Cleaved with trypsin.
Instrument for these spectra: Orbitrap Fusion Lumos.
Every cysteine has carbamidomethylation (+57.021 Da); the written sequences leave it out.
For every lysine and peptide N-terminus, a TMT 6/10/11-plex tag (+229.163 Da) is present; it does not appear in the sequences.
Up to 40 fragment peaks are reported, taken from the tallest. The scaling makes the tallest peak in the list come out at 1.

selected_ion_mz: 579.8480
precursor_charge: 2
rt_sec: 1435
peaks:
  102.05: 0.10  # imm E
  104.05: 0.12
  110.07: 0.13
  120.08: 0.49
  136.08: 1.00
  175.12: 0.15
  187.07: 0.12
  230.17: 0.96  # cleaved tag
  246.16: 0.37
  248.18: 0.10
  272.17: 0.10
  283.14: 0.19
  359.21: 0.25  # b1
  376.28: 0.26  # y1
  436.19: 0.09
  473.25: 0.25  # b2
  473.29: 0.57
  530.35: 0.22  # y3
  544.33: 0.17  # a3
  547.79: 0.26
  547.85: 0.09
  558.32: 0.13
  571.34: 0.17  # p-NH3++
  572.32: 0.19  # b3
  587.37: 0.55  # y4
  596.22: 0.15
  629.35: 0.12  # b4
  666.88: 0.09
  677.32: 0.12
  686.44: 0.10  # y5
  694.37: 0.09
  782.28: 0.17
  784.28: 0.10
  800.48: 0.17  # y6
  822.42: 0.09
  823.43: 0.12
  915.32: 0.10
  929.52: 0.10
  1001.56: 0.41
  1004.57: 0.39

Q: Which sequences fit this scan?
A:
- ENVGPGK | secure, 99%

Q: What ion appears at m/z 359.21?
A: What appears at m/z 359.21 is b1, namely the first residue (E), charge 1+.

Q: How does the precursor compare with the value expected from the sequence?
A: Calculated m/z: 579.8478; error: +0.4 ppm.